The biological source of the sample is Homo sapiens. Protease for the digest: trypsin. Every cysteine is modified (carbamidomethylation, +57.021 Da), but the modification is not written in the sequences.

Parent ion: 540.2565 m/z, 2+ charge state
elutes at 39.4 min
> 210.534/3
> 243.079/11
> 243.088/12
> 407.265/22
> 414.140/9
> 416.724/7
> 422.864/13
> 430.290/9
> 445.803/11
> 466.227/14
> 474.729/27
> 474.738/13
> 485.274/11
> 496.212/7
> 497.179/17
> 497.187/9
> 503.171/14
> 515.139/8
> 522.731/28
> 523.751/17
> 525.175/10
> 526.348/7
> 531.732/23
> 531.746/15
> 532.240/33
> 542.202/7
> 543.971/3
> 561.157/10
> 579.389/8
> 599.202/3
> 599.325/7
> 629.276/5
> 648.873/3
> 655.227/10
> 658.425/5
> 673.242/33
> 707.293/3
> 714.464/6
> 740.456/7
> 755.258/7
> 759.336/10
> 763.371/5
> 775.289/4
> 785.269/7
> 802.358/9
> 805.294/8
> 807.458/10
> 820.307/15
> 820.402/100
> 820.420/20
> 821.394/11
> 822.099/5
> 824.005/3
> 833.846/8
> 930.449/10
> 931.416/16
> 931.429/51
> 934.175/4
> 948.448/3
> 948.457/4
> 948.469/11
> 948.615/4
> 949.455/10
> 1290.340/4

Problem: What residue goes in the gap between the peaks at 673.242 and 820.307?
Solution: The gap is 147.065, which matches phenylalanine (F), residue mass 147.068.

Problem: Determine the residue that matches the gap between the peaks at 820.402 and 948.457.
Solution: That is a gap of 128.055, so it matches glutamine (Q) (residue mass 128.059).

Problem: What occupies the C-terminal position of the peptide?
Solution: Residue: lysine (K).

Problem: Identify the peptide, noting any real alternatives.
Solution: MQY[Phospho]GLFLK, 0.95

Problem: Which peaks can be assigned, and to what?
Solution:
m/z 407.265: y_3
m/z 820.402: y_6
m/z 948.457: y_7
m/z 474.729: y_7 2+
m/z 673.242: b_5
m/z 820.307: b_6
m/z 931.429: y_7-NH3
m/z 243.079: b_2-NH3
m/z 655.227: b_5-H2O
m/z 531.746: prec-NH3 2+
m/z 414.140: int Y[Phospho]GL
m/z 542.202: int QY[Phospho]GL

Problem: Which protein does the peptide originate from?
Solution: DNA primase large subunit (PRIM2, P49643), residues 307 to 314.